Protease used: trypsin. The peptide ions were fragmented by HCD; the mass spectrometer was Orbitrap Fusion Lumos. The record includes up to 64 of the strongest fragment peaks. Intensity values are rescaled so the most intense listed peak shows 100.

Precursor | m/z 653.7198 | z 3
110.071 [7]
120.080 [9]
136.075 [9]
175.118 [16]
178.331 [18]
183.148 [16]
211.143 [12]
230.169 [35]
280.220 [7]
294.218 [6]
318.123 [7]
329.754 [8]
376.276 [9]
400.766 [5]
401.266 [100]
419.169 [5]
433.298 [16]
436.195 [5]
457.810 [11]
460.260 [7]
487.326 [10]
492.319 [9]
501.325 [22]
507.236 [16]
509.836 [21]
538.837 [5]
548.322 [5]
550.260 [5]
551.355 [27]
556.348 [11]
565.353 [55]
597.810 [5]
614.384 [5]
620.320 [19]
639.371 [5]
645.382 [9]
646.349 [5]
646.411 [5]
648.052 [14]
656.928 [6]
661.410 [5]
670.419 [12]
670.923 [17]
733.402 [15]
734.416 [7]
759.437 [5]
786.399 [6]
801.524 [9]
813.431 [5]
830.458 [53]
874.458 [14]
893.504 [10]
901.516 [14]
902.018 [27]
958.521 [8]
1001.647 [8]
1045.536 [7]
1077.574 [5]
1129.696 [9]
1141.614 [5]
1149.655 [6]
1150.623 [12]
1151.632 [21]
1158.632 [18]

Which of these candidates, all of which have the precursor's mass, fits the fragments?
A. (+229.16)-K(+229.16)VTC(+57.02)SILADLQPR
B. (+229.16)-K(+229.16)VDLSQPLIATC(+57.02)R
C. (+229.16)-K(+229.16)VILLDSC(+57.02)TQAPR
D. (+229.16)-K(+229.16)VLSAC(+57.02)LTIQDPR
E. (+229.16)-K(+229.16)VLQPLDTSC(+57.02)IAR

Answer: B

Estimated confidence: almost certain
Peak annotations: 175.118 y(1) | 183.148 internal PL-CO | 211.143 internal PL | 230.169 intact tag | 294.218 b(1)++ | 318.123 y(2)-NH3 | 401.266 b(3)++ | 419.169 y(3)-NH3 | 436.195 y(3) | 457.810 b(4)++ | 492.319 b(5)-H2O++ | 501.325 b(5)++ | 507.236 y(4) | 556.348 b(6)-H2O++ | 565.353 b(6)++ | 620.320 y(5) | 648.052 p-NH3+++ | 661.410 b(8)-H2O++ | 670.419 b(8)++ | 670.923 b(8)++ isotope | 733.402 y(6) | 801.524 b(3) | 813.431 y(7)-NH3 | 830.458 y(7) | 958.521 y(8) | 1001.647 b(5) | 1045.536 y(9) | 1129.696 b(6) | 1141.614 y(10)-NH3 | 1158.632 y(10)